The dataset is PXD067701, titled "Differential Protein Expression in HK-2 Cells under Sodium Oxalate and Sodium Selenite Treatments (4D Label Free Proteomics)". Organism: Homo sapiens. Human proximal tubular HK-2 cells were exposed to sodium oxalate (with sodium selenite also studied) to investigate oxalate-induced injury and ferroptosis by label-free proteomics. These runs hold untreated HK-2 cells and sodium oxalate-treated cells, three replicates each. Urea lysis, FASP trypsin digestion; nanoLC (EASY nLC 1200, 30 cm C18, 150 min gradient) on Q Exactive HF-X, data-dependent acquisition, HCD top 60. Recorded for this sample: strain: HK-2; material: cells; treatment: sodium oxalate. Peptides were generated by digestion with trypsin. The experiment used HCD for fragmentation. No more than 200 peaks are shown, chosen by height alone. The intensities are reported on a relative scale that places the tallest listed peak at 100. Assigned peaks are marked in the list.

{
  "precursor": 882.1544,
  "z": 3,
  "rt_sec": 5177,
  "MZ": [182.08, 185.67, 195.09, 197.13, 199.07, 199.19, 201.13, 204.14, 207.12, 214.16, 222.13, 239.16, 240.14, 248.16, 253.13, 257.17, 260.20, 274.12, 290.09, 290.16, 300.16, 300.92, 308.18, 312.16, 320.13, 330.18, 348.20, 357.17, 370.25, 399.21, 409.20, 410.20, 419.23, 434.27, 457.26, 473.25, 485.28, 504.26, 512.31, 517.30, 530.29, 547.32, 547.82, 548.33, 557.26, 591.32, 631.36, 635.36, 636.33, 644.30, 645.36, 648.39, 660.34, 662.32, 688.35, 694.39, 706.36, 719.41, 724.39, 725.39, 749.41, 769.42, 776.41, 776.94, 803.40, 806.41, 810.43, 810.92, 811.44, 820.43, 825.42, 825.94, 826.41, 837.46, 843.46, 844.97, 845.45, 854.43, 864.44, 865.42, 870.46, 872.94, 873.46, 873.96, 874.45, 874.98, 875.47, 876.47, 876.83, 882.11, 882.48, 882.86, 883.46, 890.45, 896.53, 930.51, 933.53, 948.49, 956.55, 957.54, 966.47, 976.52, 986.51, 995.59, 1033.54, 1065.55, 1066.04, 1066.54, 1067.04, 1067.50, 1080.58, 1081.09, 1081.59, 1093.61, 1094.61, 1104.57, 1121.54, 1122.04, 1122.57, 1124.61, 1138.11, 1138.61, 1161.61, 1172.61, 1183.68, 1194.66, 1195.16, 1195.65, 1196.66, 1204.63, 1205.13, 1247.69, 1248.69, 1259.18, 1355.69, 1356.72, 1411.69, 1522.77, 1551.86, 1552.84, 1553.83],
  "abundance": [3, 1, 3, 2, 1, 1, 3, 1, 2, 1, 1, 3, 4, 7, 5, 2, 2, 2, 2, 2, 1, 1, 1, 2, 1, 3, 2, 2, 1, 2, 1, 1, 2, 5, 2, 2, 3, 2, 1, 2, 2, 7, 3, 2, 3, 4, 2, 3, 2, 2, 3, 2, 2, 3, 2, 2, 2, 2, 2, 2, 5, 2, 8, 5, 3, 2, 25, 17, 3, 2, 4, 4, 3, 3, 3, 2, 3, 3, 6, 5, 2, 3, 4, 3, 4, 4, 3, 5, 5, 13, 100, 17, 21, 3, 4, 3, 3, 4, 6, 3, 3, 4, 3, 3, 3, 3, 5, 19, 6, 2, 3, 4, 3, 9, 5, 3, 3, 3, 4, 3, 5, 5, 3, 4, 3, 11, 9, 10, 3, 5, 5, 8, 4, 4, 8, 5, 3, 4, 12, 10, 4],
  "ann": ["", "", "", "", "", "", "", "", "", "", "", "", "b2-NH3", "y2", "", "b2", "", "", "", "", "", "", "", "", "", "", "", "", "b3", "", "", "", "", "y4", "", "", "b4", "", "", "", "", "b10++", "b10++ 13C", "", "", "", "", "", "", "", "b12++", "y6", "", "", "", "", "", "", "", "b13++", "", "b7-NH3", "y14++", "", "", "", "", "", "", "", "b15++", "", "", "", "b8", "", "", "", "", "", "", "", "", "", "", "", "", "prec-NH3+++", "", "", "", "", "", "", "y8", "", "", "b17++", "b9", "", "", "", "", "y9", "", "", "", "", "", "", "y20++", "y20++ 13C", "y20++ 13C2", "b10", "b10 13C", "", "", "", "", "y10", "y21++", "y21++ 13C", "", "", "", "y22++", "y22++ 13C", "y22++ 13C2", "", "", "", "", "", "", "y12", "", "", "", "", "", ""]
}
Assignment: KQLDSTIGIHPVC[+57.0215]AEVFTTLSVTK
Confidence in the match: highly likely, 90%
Next best: none found
Mods: carbamidomethylation on C13
Chemical formula: C117H194N30O37S
Calculated mass: 2643.3942 Da
Intensity explained: 23%
Bonds covered: 15 of 23
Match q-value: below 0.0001
Taxon: Homo sapiens
Measured neutral mass: 2643.441 Da